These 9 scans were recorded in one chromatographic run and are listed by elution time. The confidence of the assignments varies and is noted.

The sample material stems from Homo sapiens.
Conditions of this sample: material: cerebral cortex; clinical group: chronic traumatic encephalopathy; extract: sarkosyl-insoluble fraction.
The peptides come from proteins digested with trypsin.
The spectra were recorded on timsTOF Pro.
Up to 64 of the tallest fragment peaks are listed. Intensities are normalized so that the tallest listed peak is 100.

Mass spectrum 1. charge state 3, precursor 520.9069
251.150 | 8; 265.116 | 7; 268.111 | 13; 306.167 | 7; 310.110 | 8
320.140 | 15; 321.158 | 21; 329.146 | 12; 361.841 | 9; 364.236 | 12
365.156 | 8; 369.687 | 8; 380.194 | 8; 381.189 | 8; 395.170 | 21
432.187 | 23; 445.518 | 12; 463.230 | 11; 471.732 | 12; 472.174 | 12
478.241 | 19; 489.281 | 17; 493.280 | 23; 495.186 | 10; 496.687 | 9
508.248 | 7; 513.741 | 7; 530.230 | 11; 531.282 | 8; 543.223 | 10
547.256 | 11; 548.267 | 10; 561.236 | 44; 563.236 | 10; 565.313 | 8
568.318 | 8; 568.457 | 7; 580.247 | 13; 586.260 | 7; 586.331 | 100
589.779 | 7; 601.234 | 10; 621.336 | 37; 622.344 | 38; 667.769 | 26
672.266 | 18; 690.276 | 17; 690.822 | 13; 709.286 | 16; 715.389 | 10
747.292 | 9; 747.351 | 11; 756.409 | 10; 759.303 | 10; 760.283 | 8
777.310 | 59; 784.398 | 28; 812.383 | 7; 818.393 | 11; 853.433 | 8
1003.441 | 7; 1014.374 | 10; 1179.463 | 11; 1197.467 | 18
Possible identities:
1) IIHEAGYSEEE[Dehydrated]C[Propionamide]K [60%]
2) IIHEAGYSEE[Dehydrated]EC[Propionamide]K [25%]
Fragment annotation, taking the likeliest candidate: y2 +C[Propionamide]K (321.158), y3 +E[Dehydrated] (432.187), y4 +E (561.236), y5 +E (690.276), y6 +S (777.310), y10 (1197.467), y11^2 +H (667.769), y11^3 (445.518), b3 +IIH (364.236), b4 +E (493.280), b6 +AG (621.336), b7 +Y (784.398), y4-H2O (543.223), y5-H2O (672.266), y6-H2O (759.303), y6-NH3 (760.283), y10-H2O (1179.463), b8-H2O (853.433), a7 (756.409), int IHE (380.194), int HEAG (395.170)

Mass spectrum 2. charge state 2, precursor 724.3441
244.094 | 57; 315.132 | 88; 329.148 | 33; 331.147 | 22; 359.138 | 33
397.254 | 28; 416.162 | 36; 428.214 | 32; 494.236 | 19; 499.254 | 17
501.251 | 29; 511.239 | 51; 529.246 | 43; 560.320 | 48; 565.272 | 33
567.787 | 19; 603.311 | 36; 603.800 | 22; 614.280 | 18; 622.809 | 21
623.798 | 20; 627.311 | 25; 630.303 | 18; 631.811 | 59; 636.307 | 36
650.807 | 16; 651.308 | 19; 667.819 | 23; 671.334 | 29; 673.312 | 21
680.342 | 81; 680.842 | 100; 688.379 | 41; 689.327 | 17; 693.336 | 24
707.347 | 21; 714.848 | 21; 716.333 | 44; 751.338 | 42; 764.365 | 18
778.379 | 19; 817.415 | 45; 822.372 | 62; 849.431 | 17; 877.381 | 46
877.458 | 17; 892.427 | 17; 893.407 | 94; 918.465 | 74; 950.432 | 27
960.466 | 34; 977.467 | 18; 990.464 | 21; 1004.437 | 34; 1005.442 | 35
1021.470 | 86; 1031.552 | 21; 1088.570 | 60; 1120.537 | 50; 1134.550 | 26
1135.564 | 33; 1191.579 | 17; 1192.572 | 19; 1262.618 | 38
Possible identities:
1) SPC[Propionamide]GLTEQYLHK selected as M+1 [90%]
Fragment annotation: y3 +LHK (397.254), y4 +Y (560.320), y5 +Q (688.379), y6 +E (817.415), y7 +T (918.465), y8 +L (1031.552), y9 +G (1088.570), y10 +C[Propionamide] (1262.618), y10^2 (631.811), y11^2 +P (680.342), b3 +SPC[Propionamide] (359.138), b4 +G (416.162), b5 +L (529.246), b6 +T (630.303), b11^2 (650.807), y10-H2O^2 (622.809), y11-H2O^2 (671.334), b5-H2O (511.239), a3 (331.147), a5 (501.251), precursor-H2O^2 (714.848), b11^2+i (651.308), y11^2+i (680.842)

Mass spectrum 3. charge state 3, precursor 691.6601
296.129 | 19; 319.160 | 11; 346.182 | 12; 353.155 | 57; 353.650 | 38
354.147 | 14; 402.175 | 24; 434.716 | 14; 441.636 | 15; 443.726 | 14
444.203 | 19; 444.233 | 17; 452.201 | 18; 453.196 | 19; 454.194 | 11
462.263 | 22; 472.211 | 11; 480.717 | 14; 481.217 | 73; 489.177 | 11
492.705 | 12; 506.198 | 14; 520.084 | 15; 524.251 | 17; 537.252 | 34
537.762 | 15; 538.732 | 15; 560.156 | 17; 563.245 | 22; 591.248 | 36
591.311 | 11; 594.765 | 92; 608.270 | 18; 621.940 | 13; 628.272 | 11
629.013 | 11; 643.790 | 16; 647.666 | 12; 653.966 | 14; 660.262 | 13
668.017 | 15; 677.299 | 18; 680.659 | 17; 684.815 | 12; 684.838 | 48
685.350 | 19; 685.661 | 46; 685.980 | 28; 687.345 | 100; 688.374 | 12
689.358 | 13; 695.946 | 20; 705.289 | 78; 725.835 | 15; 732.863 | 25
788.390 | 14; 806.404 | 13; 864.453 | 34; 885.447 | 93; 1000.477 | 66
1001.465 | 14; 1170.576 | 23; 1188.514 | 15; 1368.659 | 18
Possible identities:
1) HAC[Propionamide]AHNPTGIDPTPEQWK [99%]
Precursor error: +2.4 ppm
Fragment annotation: y5 (687.345), y6 +T (788.390), y7 +P (885.447), y8 +D (1000.477), y10 +GI (1170.576), y12 +PT (1368.659), y12^2 (684.838), b4 (454.194), b5 +H (591.248), b5^2 (296.129), b6 +N (705.289), b6^2 (353.155), b8^2 +PT (452.201), b9^2 +G (480.717), b10^2 +I (537.252), b11 +D (1188.514), b11^2 (594.765), y3-NH3 (444.233), y7-NH3^2 (434.716), y13-H2O^2 (732.863), b13-H2O^2 (684.815), a6 (677.299), precursor-H2O^3 (685.661), precursor-NH3^3 (685.980)

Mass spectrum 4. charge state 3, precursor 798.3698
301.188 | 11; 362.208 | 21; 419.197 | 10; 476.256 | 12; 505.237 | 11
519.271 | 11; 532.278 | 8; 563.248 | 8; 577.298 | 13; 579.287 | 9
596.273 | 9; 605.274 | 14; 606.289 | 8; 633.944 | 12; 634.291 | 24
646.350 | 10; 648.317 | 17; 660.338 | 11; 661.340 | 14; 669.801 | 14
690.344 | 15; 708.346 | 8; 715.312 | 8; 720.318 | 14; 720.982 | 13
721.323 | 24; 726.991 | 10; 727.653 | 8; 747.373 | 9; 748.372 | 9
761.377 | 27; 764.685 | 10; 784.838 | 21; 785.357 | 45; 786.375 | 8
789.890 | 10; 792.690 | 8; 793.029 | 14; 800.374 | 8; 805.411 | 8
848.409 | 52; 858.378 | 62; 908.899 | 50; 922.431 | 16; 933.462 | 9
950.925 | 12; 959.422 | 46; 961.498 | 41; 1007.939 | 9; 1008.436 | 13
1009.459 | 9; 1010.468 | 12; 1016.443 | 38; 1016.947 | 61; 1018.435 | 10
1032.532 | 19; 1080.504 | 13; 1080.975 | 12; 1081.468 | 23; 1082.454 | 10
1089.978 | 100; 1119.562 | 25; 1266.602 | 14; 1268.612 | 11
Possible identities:
1) TLFNTTFETEEASHHEAC[Propionamide]VR [99%]
Precursor error: +5.1 ppm
Fragment annotation: y4 (519.271), y5 +E (648.317), y7 +HH (922.431), y8 +S (1009.459), y8^2 (505.237), y9 +A (1080.504), y10^2 +E (605.274), y11^2 +E (669.801), y12^2 +T (720.318), y13^2 +E (784.838), y14^2 +F (858.378), y15^2 +T (908.899), y16^2 +T (959.422), y17^2 +N (1016.443), y18^2 +F (1089.978), y18^3 (726.991), y19^3 +L (764.685), b3 +TLF (362.208), b4 +N (476.256), b5 +T (577.298), y10-H2O^2 (596.273), y16-NH3^2 (950.925), y17-NH3^2 (1007.939), y18-H2O^2 (1080.975), y18-NH3^2 (1081.468), b6-H2O (660.338), precursor-NH3^3 (792.690), precursor-NH3^3+i (793.029), y17-NH3^2+i (1008.436), y17^2+i (1016.947)

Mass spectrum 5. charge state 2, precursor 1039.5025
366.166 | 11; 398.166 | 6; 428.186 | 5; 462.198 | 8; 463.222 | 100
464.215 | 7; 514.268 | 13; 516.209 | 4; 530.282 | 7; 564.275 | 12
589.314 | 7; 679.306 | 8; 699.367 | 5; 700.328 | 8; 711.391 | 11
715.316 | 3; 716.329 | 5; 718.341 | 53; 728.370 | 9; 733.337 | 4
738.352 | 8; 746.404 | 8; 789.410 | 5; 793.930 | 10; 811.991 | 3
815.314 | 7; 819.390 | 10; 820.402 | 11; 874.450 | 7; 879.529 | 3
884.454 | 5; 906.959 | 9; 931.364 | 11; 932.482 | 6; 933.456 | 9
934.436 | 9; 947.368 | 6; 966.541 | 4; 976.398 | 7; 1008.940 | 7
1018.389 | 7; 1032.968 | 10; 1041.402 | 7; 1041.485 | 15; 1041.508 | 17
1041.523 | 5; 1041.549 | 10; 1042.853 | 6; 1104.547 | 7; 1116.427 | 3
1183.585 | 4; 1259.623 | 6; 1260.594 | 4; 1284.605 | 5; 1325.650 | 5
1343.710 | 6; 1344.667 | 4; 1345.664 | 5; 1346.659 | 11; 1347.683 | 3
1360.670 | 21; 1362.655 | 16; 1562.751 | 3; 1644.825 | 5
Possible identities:
1) SGTSTPTTPGSTAITPGTPPSY [90%]
Precursor error: +2.6 ppm
Fragment annotation: y3 +PSY (366.166), y4 +P (463.222), y5 +T (564.275), y7 +PG (718.341), y8 +T (819.390), y9 +I (932.482), y11 +TA (1104.547), y14 +PGS (1345.664), y17 +PTT (1644.825), b8 (733.337), b14 (1259.623), b15 +T (1360.670), y7-H2O (700.328), b8-H2O (715.316)

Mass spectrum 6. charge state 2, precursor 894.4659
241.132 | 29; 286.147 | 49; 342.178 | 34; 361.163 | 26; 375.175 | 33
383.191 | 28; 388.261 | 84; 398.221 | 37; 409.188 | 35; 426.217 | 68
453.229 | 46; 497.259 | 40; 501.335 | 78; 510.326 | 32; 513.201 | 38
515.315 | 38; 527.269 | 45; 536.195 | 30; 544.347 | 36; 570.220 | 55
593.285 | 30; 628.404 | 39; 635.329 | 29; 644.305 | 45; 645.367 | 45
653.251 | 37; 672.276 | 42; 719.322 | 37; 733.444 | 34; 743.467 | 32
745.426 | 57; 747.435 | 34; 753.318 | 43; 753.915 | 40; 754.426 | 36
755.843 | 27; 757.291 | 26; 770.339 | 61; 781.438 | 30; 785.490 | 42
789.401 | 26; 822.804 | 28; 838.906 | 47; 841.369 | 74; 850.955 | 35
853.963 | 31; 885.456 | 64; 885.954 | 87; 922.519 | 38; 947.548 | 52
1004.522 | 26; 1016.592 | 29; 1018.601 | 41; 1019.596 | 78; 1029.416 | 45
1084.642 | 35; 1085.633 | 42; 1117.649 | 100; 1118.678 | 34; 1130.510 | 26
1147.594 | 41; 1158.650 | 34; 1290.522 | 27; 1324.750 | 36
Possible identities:
1) DPQGN[Deamidated]GTVAGFELLLQK [95%]
Precursor error: +4.0 ppm
Fragment annotation: y3 +LQK (388.261), y4 +L (501.335), y6 +EL (743.467), y8 +GF (947.548), y9 +A (1018.601), y10 +V (1117.649), b5 (513.201), b6 +G (570.220), b8 +TV (770.339), b9 +A (841.369), b7-H2O (653.251), b8-NH3 (753.318), precursor-H2O^2 (885.456), precursor-NH3^2 (885.954)

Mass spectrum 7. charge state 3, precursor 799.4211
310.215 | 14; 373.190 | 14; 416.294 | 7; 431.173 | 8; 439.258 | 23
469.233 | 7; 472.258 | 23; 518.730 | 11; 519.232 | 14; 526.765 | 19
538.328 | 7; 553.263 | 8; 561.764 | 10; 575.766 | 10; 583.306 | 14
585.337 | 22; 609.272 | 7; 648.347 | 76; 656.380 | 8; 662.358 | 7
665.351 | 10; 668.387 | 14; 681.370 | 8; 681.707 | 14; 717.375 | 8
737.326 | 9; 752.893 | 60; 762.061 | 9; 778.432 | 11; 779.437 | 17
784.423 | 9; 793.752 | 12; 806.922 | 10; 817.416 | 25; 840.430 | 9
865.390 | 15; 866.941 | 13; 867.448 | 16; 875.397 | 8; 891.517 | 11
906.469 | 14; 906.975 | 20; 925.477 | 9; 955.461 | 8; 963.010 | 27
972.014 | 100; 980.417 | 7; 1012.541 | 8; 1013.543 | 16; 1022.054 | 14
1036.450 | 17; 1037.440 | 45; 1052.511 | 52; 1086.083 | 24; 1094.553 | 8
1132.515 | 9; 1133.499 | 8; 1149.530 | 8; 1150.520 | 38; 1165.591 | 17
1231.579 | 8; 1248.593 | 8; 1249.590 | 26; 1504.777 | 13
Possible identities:
1) PQFVLAQNVGTTHDLLDIC[Propionamide]LK [90%]
Precursor error: -6.5 ppm
Fragment annotation: y5 (662.358), y14^2 (806.922), y16^2 +AQ (906.469), y17^2 +L (963.010), y18^2 +V (1012.541), y19^2 +F (1086.083), b3 +PQF (373.190), b4 +V (472.258), b5 +L (585.337), b6 +A (656.380), b7 +Q (784.423), b17^2 (925.477), precursor-NH3^3 (793.752), y16^2+i (906.975)

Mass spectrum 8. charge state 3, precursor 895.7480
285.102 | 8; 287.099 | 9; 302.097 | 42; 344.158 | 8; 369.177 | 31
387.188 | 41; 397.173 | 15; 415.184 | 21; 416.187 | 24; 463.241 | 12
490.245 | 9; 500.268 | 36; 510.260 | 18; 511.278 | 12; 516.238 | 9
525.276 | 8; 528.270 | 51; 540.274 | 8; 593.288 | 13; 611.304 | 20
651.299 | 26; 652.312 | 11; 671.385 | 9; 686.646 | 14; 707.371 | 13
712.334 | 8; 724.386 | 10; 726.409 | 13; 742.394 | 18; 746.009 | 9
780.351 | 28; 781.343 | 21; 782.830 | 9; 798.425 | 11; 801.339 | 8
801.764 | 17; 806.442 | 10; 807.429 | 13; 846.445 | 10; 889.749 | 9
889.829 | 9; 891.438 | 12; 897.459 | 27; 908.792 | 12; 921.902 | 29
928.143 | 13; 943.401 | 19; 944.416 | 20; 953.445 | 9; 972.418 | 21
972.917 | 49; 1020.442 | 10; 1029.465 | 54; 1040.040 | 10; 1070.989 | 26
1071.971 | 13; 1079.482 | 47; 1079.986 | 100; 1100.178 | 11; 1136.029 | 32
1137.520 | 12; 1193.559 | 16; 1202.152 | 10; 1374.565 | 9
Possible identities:
1) EGDIITLTNQIDENWYEGMLHGH [90%]
Precursor error: +1.7 ppm
Fragment annotation: y4 (463.241), y6 +GM (651.299), y7 +E (780.351), y8 +Y (943.401), y15^2 (921.902), y16^2 +T (972.418), y18^2 +TL (1079.482), y19^2 +I (1136.029), b3 +EGD (302.097), b4 +I (415.184), b5 +I (528.270), b7 +TL (742.394), y17-NH3^2 (1020.442), y18-NH3^2 (1070.989), b4-H2O (397.173), b5-H2O (510.260), b6-H2O (611.304), b7-H2O (724.386), a4 (387.188), a5 (500.268), precursor-H2O^3 (889.749), int TNQ (344.158), y18^2+i (1079.986)

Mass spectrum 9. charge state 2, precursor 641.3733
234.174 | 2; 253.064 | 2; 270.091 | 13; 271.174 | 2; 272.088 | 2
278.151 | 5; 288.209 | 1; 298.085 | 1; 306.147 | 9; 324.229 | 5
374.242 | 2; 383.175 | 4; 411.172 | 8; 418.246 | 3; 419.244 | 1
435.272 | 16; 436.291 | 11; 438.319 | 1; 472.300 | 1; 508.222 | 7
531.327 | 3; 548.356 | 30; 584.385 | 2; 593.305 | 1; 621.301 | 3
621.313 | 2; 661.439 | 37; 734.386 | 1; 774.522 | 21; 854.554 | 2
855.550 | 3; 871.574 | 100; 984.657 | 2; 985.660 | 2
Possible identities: unknown